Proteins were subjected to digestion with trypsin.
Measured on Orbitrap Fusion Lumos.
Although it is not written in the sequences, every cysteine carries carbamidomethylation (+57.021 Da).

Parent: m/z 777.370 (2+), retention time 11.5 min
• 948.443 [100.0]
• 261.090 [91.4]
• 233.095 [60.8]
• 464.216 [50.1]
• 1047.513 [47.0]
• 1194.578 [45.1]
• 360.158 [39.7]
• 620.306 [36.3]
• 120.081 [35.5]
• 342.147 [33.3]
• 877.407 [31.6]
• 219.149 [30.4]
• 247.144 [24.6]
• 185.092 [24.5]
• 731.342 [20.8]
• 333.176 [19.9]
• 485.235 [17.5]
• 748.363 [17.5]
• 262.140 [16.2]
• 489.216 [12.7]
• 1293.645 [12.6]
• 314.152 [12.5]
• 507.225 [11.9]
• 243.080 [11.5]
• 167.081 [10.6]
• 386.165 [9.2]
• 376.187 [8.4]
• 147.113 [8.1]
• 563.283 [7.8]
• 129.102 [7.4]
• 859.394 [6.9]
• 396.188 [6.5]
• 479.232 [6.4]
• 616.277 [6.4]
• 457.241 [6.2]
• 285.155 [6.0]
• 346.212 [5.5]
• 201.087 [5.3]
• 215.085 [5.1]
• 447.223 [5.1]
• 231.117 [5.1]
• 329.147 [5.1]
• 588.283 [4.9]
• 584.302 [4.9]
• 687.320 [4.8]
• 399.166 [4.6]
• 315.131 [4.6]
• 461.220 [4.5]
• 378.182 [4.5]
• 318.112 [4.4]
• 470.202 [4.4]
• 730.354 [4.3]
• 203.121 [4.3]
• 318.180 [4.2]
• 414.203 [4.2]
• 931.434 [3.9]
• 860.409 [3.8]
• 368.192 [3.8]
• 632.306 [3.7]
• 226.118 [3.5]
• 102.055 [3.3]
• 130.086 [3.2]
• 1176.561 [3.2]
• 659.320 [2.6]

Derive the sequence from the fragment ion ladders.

The neutral mass of the precursor (m/z 777.370, 2+) is 1552.725 Da.

y ladder (C-terminus first), start = water + proton (19.018):
y1 147.113: +128.095 = K
y2 262.140: +115.027 = D
y3 333.176: +71.036 = A
y4 464.216: +131.040 = M
y5 563.283: +99.067 = V
y6 620.306: +57.023 = G
y7 748.363: +128.057 = Q
y8 877.407: +129.044 = E
y9 948.443: +71.036 = A
y10 1047.513: +99.070 = V
y11 1194.578: +147.065 = F
y12 1293.645: +99.067 = V
Gap between the last y ion and the whole peptide (MH+): 260.09 = a gap (could be E + M, in either order)

b series, read from the N-terminus, beginning at a proton (1.007):
b2 261.090: +260.083 = a gap (could be E + M, in either order)
b3 360.158: +99.068 = V
b4 507.225: +147.067 = F

The steps fix {260.083}VFVAEQGVMADK, where a mass stands for residues that they leave open.

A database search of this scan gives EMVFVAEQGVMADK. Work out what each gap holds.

260.083 = EM (calculated 260.083)
Whole peptide: calculated 1552.727 Da, measured 1552.725.

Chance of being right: 0.99
Matched peaks:
948.443	y9+
261.090	b2+
233.095	a2+
464.216	y4+
1047.513	y10+
1194.578	y11+
360.158	b3+
620.306	y6+
120.081	immonium F
342.147	b3-H2O+
877.407	y8+
219.149	int VF-CO
247.144	int VF
731.342	y7-NH3+
333.176	y3+
748.363	y7+
262.140	y2+
489.216	b4-H2O+
1293.645	y12+
507.225	b4+
243.080	b2-H2O+
386.165	int AEQG
147.113	y1+
563.283	y5+
129.102	y1-H2O+
859.394	y8-H2O+
479.232	a4+
285.155	int QGV
346.212	int VFV
201.087	int AE
447.223	int FVAE
231.117	int MV
329.147	int AEQ
588.283	b5-H2O+
315.131	int EQG
378.182	int MVF
318.112	int MAD
730.354	y7-H2O+
203.121	int MV-CO
318.180	int FVA
102.055	a1+
130.086	y1-NH3+
1176.561	y11-H2O+
659.320	b6-H2O+